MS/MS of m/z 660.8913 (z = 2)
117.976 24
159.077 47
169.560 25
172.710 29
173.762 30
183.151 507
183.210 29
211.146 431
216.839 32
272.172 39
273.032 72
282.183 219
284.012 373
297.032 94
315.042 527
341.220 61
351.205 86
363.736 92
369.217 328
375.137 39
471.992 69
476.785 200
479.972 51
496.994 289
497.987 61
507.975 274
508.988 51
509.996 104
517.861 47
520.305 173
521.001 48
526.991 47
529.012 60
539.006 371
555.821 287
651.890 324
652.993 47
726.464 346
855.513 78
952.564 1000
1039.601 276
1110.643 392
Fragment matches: 272.172 y2 | 726.464 y6 | 363.736 y6²⁺ | 855.513 y7 | 952.564 y8 | 476.785 y8²⁺ | 1039.601 y9 | 520.305 y9²⁺ | 1110.643 y10 | 555.821 y10²⁺ | 211.146 b2 | 282.183 b3 | 369.217 b4 | 351.205 b4-H2O | 183.151 a2 | 341.220 a4 | 651.890 prec-H2O²⁺ | 159.077 internal AS
Candidate: PLASPEPTKKPR
Est. probability: 99%
PTMs: none
Cleavages seen: 6 of 11
Source protein: 6-phosphofructo-2-kinase/fructose-2,6-bisphosphatase 3 (PFKFB3, Q16875)
Position in protein: 464-475
Protein's organism: Homo sapiens
Residues the ladder does not order: P1-L2, P7-K10, P11-R12

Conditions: The sample under study is from Homo sapiens. Ions fragmented via HCD.